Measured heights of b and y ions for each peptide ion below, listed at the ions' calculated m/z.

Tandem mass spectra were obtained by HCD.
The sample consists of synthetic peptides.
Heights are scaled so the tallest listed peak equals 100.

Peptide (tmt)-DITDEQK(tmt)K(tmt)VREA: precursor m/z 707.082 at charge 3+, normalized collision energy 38
* 345.197 -> 100 b1;
* 674.356 -> 87 b4;
* 723.446 -> 80 y8++;
* 888.025 -> 30 y11++;
* 658.924 -> 27 y7++;
* 458.281 -> 23 b2;
* 831.483 -> 17 y10++;
* 559.329 -> 13 b3;
* 780.959 -> 13 y9++;
* 375.199 -> 10 y3;
* 803.398 -> 10 b5;
* 474.267 -> 7 y4;
* 594.895 -> 7 y6++;
* 416.266 -> 3 y5++

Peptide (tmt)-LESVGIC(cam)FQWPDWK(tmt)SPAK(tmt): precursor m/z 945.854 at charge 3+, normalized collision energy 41
* 715.419 -> 100 b5;
* 544.366 -> 76 y3;
* 631.398 -> 76 y4;
* 559.329 -> 69 b3;
* 472.297 -> 60 b2;
* 343.254 -> 49 b1;
* 376.276 -> 47 y1;
* 828.503 -> 44 b6;
* 658.397 -> 41 b4;
* 587.871 -> 35 y6++;
* 988.534 -> 21 b7;
* 693.911 -> 12 y8++;
* 447.313 -> 10 y2;
* 1263.661 -> 10 b9;
* 1174.735 -> 9 y6;
* 1135.602 -> 8 b8;
* 1386.815 -> 6 y8;
* 494.831 -> 5 y5++;
* 786.951 -> 2 y9++

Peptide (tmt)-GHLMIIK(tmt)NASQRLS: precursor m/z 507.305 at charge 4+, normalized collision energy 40
* 424.251 -> 100 b2;
* 537.335 -> 35 b3;
* 623.377 -> 30 y9++;
* 566.835 -> 26 y8++;
* 679.919 -> 25 y10++;
* 269.171 -> 24 b3++;
* 668.375 -> 17 b4;
* 110.071 -> 15 imm(H);
* 212.629 -> 12 b2++;
* 287.192 -> 12 b1;
* 745.440 -> 12 y11++;
* 334.691 -> 10 b4++;
* 775.406 -> 9 y7;
* 590.326 -> 8 y5;
* 661.363 -> 5 y6;
* 391.233 -> 3 b5++;
* 503.294 -> 3 y4;
* 683.426 -> 3 b8++;
* 417.939 -> 2 b7+++;
* 603.362 -> 2 b12+++;
* 781.459 -> 2 b5;
* 801.982 -> 2 y12++;
* 219.134 -> 1 y2;
* 375.235 -> 1 y3;
* 626.404 -> 1 b7++

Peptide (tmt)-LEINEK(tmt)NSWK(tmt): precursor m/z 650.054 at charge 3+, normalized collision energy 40
* 650.387 -> 100 b7++;
* 472.297 -> 54 b2;
* 376.276 -> 37 y1;
* 343.254 -> 27 b1;
* 649.387 -> 24 y3;
* 763.430 -> 23 y4;
* 562.355 -> 19 y2;
* 828.466 -> 17 b5;
* 585.381 -> 16 b3;
* 699.424 -> 16 b4;
* 560.848 -> 14 y5++;
* 803.454 -> 14 y9++;
* 738.932 -> 12 y8++;
* 682.390 -> 11 y7++;
* 593.366 -> 7 b6++;
* 693.903 -> 7 b8++;
* 625.369 -> 6 y6++;
* 786.943 -> 4 b9++;
* 1120.688 -> 3 y5;
* 1249.730 -> 2 y6;
* 1363.773 -> 2 y7;
* 1299.767 -> 1 b7;
* 1386.799 -> 1 b8;
* 1605.900 -> 1 y9

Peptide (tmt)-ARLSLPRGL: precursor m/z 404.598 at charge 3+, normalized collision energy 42
* 442.277 -> 100 y4;
* 642.393 -> 48 y6;
* 229.158 -> 37 b2++;
* 385.758 -> 36 b5++;
* 329.216 -> 33 b4++;
* 301.207 -> 26 b1;
* 132.102 -> 21 y1;
* 555.361 -> 17 y5;
* 755.477 -> 15 y7;
* 189.123 -> 10 y2;
* 345.224 -> 10 y3;
* 434.284 -> 8 b6++;
* 657.424 -> 6 b4;
* 285.700 -> 5 b3++;
* 770.509 -> 5 b5;
* 221.642 -> 4 y4++;
* 457.308 -> 3 b2;
* 456.293 -> 2 y8++

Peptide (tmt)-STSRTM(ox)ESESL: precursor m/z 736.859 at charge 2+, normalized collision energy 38
* 219.134 -> 100 y2;
* 1254.583 -> 81 b9;
* 317.202 -> 63 b1;
* 627.795 -> 59 b9++;
* 671.311 -> 44 b10++;
* 132.102 -> 35 y1;
* 381.719 -> 24 b5++;
* 505.282 -> 24 b3;
* 519.758 -> 21 b7++;
* 418.250 -> 17 b2;
* 563.274 -> 16 b8++;
* 661.383 -> 13 b4;
* 348.177 -> 6 y3;
* 435.209 -> 6 y4;
* 455.237 -> 6 b6++

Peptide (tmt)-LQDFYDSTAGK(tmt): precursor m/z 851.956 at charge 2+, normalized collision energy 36
* 586.340 -> 100 b3;
* 692.414 -> 73 y5;
* 1011.498 -> 59 b6;
* 343.254 -> 49 b1;
* 1117.573 -> 38 y8;
* 433.297 -> 35 y2;
* 471.313 -> 27 b2;
* 733.408 -> 24 b4;
* 807.441 -> 24 y6;
* 504.334 -> 21 y3;
* 970.504 -> 20 y7;
* 376.276 -> 19 y1;
* 1360.658 -> 17 y10;
* 605.382 -> 15 y4;
* 896.472 -> 15 b5;
* 1232.600 -> 15 y9;
* 1098.531 -> 11 b7;
* 1270.615 -> 10 b9;
* 1199.578 -> 7 b8;
* 1327.637 -> 5 b10

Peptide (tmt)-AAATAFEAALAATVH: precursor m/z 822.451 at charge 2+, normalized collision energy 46
* 156.077 -> 100 y1;
* 615.366 -> 83 b5;
* 544.329 -> 32 b4;
* 762.435 -> 32 b6;
* 443.282 -> 24 b3;
* 891.477 -> 24 b7;
* 372.244 -> 22 b2;
* 301.207 -> 18 b1;
* 962.514 -> 16 b8;
* 255.145 -> 12 y2;
* 1033.552 -> 10 b9;
* 356.193 -> 2 y3;
* 427.230 -> 1 y4;
* 1146.636 -> 1 b10

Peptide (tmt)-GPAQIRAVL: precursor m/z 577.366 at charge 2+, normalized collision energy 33
* 426.766 -> 100 b6++;
* 511.819 -> 97 b8++;
* 583.340 -> 86 b4;
* 287.192 -> 51 b1;
* 462.285 -> 42 b7++;
* 867.541 -> 35 y8;
* 455.282 -> 20 b3;
* 696.424 -> 19 b5;
* 231.170 -> 16 y2;
* 458.309 -> 8 y4;
* 132.102 -> 6 y1;
* 571.393 -> 6 y5;
* 699.451 -> 6 y6;
* 302.207 -> 3 y3;
* 434.274 -> 3 y8++

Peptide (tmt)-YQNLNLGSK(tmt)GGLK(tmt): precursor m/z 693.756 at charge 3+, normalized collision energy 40
* 635.335 -> 100 b3;
* 376.276 -> 92 y1;
* 393.234 -> 91 b1;
* 603.403 -> 88 y4;
* 862.462 -> 86 b5;
* 521.292 -> 70 b2;
* 748.419 -> 54 b4;
* 1104.714 -> 45 y7;
* 552.861 -> 41 y7++;
* 975.546 -> 34 b6;
* 666.424 -> 33 y9++;
* 609.403 -> 28 y8++;
* 546.381 -> 26 y3;
* 779.988 -> 24 y11++;
* 844.017 -> 24 y12++;
* 722.966 -> 23 y10++;
* 524.350 -> 21 y6++;
* 489.360 -> 17 y2;
* 795.954 -> 17 b11++;
* 1032.568 -> 17 b7;
* 738.932 -> 16 b9++;
* 1119.600 -> 15 b8;
* 1217.798 -> 15 y8;
* 1331.841 -> 15 y9;
* 1047.693 -> 13 y6;
* 480.834 -> 12 y5++;
* 767.443 -> 12 b10++;
* 852.496 -> 12 b12++;
* 960.661 -> 10 y5;
* 1444.925 -> 5 y10;
* 1558.968 -> 5 y11

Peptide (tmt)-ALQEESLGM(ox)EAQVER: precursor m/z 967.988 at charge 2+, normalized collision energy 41
* 301.207 -> 100 b1;
* 175.119 -> 62 y1;
* 414.291 -> 52 b2;
* 542.350 -> 42 b3;
* 602.326 -> 38 y5;
* 887.467 -> 37 b6;
* 800.435 -> 36 b5;
* 671.393 -> 33 b4;
* 1057.573 -> 18 b8;
* 731.368 -> 15 y6;
* 1000.551 -> 14 b7;
* 403.230 -> 9 y3;
* 304.162 -> 8 y2;
* 531.289 -> 6 y4;
* 568.274 -> 4 y10++;
* 697.317 -> 1 y12++

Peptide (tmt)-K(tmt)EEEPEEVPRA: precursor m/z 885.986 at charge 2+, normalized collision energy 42
* 797.415 -> 100 y7;
* 442.277 -> 68 y4;
* 665.351 -> 64 b7++;
* 343.209 -> 58 y3;
* 600.829 -> 58 b6++;
* 571.320 -> 43 y5;
* 974.556 -> 42 b4;
* 587.428 -> 34 b1;
* 845.513 -> 32 b3;
* 716.471 -> 30 b2;
* 1329.694 -> 26 b7;
* 926.458 -> 20 y8;
* 1200.651 -> 20 b6;
* 1055.500 -> 16 y9;
* 536.308 -> 15 b5++;
* 714.885 -> 10 b8++;
* 1184.543 -> 7 y10